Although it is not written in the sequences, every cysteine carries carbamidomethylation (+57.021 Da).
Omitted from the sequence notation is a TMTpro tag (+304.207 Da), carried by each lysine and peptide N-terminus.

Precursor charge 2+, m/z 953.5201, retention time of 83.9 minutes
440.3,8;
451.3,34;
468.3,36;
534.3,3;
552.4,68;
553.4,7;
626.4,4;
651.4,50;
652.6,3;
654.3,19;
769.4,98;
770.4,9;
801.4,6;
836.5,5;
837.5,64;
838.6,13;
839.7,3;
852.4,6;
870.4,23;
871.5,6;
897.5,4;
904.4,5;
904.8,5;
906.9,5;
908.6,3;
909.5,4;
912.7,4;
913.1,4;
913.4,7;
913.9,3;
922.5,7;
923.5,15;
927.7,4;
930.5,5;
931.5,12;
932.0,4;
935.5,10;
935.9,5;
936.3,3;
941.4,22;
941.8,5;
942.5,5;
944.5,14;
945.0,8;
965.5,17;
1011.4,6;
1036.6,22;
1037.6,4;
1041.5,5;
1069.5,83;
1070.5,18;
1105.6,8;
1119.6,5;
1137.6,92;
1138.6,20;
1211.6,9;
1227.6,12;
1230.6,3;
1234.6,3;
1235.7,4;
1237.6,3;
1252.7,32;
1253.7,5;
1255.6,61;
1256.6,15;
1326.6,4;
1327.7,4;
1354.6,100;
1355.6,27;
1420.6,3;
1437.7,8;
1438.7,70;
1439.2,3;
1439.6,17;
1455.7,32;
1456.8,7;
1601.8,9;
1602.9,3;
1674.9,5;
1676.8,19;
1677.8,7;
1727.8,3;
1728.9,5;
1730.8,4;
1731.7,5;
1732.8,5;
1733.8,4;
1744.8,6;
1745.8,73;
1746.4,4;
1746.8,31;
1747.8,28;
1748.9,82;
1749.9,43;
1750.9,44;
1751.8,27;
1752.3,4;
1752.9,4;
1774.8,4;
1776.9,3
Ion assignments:
y1 +K: 451.3
y2 +T: 552.4
y3 +V: 651.4
y4 +W: 837.5
y5 +Q: 965.5
y6 +A: 1036.6
y7 +T: 1137.6
y8 +D: 1252.7
y9 +W: 1438.7
b1 +Y: 468.3
b2 +W: 654.3
b3 +D: 769.4
b4 +T: 870.4
b5 +A: 941.4
b6 +Q: 1069.5
b7 +W: 1255.6
b8 +V: 1354.6
b9 +T: 1455.7
y2-H2O: 534.3
y7-H2O: 1119.6
y8-H2O: 1234.6
y8-NH3: 1235.7
b4-H2O: 852.4
b5-H2O: 923.5
b7-H2O: 1237.6
b9-H2O: 1437.7
a1: 440.3
a2: 626.4
a5: 913.4
a6: 1041.5
a7: 1227.6
a8: 1326.6
precursor-H2O^2: 944.5
y2 isotope: 553.4
y3 isotope: 652.6
b3 isotope: 770.4
y4 isotope: 838.6
b4 isotope: 871.5
y6 isotope: 1037.6
b6 isotope: 1070.5
y7 isotope: 1138.6
y8 isotope: 1253.7
b7 isotope: 1256.6
b8 isotope: 1355.6
b9 isotope: 1456.8
Match: YWDTAQWVTK
Conf.: 0.99
Alternatives: nothing close
Calculated monoisotopic mass: 1905.0282 Da
Explained intensity: 66%
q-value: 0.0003
Taxon: Streptomyces formicae
Residues whose order the peaks leave open: none

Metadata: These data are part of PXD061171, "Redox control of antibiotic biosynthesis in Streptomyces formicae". This one is from Streptomyces formicae. Recorded for this sample: material: whole-cell biomass; medium: SFM agar; time: 5 days growth. Enzyme used for proteolysis: trypsin. For these measurements the instrument was Orbitrap Eclipse and fragmentation was done by CID. The fragment scans are low resolution (about ±0.5 m/z).